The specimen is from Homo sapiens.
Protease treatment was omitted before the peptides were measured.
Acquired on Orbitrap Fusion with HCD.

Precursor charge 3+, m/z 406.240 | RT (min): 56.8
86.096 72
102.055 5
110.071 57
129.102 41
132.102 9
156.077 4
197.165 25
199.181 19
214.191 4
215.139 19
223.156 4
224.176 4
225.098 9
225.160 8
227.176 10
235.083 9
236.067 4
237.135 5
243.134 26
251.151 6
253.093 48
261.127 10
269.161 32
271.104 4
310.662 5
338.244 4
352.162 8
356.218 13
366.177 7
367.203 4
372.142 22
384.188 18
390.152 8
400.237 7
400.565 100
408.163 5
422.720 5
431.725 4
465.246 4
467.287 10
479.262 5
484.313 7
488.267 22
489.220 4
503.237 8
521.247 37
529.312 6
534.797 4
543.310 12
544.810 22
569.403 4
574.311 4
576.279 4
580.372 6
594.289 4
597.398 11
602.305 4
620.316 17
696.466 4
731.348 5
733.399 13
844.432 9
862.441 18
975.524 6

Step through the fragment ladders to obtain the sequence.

Neutral mass 1215.698 Da (precursor m/z 406.240, 3+).

The y-ion series, read from the C-terminus, with a start of 19.018 (water plus a proton):
y1 132.102: +113.084 = L/I
y2 269.161: +137.059 = H
y3 384.188: +115.027 = D
y4 521.247: +137.059 = H
y5 620.316: +99.069 = V
y6 733.399: +113.083 = L/I
y7 862.441: +129.042 = E
y8 975.524: +113.083 = L/I
Mass difference, last y ion to MH+: 241.18 = tentatively K + L/I, order unknown

In the b series, reading runs from the N-terminus and begins at a proton (1.007):
b(n) 484.313: +483.306 = an unassigned stretch
b(n) 597.398: +113.085 = L/I
b(n) 696.466: +99.068 = V

Putting the steps together: {241.18}LELVHDHL. This is not a full sequence. I and L are not distinguished.

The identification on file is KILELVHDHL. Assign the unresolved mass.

241.18 Da is KI, whose residues add up to 241.179.
Whole peptide: calculated 1215.698 Da, measured 1215.698.

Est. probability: 0.99
Assignments:
  400.565 precursor-NH3+++
  86.096 imm(L/I)
  110.071 imm(H)
  253.093 internal-HD
  521.247 y4+
  269.161 y2+
  243.134 internal-LE
  488.267 y8++
  544.810 y9++
  199.181 internal-IL-CO
  215.139 internal-LE-CO
  384.188 y3+
  862.441 y7+
  620.316 y5+
  733.399 y6+
  356.218 internal-ILE
  543.310 b9++
  597.398 b5+
  261.127 y4++
  467.287 b4-NH3+
  227.176 internal-IL
  225.098 internal-HD-CO
  844.432 y7-H2O+
  132.102 y1+
  390.152 internal-HDH
  225.160 b2-NH3+
  352.162 internal-VHD
  503.237 y4-H2O+
  484.313 b4+
  366.177 y3-H2O+
  400.237 precursor-H2O+++
  251.151 y2-H2O+
  975.524 y8+
  580.372 b5-NH3+
  237.135 internal-VH
  422.720 y7-H2O++
  102.055 imm(E)
  310.662 y5++
  479.262 y8-H2O++
  465.246 internal-LVHD
  489.220 internal-VHDH
  602.305 y5-H2O+
  338.244 b3-NH3+
  367.203 y6++
  534.797 b9-NH3++
  569.403 a5+
  431.725 y7++
  696.466 b6+
  214.191 a2+
  224.176 b2-H2O+